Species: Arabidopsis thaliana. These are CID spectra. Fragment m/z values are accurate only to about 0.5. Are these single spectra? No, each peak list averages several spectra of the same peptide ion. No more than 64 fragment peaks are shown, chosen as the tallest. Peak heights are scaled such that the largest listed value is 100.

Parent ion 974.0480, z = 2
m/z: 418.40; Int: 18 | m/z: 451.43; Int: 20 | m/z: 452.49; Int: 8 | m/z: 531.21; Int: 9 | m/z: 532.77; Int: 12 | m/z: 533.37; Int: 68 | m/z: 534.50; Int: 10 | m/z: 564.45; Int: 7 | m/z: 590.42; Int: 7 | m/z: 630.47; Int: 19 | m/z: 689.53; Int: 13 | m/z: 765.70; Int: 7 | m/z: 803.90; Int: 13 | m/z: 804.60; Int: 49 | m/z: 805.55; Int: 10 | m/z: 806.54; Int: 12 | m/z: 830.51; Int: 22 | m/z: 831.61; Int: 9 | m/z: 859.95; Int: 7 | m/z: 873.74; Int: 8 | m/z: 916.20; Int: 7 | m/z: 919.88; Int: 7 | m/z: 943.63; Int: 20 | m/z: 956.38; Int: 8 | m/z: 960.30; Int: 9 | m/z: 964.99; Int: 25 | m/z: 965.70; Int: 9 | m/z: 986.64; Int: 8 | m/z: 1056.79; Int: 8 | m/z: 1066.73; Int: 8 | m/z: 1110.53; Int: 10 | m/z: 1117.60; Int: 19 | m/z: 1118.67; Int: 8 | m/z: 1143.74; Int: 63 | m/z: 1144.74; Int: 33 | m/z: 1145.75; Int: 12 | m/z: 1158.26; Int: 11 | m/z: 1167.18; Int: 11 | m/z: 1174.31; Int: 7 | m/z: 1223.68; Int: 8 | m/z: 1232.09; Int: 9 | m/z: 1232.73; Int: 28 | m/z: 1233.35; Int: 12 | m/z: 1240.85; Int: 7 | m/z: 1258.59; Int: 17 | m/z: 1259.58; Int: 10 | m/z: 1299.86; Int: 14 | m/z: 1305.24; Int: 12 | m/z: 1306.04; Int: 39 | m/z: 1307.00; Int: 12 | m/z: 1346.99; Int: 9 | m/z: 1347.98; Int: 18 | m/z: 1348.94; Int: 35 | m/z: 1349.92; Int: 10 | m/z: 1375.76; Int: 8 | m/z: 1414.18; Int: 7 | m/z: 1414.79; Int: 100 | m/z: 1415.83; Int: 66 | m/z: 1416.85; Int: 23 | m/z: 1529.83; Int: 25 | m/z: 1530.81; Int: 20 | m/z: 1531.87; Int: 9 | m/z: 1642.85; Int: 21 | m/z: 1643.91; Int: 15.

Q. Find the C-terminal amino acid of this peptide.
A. Arginine, written R.

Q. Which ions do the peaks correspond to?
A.
y(13)	1414.79
b(2)	533.37
y(13) iso1	1415.83
y(10)	1143.74
b(5)	804.60
y(10) iso1	1144.74
precursor-H2O++	964.99
y(14)	1529.83
y(7)	830.51
y(8)	943.63
y(14) iso1	1530.81
b(8)	1117.60
y(5)	630.47
b(1)	418.40
y(11)	1258.59
b(10)-H2O	1299.86
b(4)	689.53
b(5) iso1	805.55
y(11) iso1	1259.58
b(2) iso1	534.50
y(4)	531.21
y(7) iso1	831.61
y(9)	1056.79
b(8) iso1	1118.67
b(7)-H2O	986.64
y(11)-H2O	1240.85
b(3)	590.42
y(14)++	765.70

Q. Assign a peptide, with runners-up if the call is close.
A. [iTRAQ8plex]-LDGVDSLLSIVQMPR
Estimated probability: 99%

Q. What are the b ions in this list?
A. b1, b2, b3, b4, b5 and b8.

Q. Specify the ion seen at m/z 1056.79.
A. Ion y(9) is the peak at m/z 1056.79: the last 9 residues (LLSIVQMPR), charge 1+.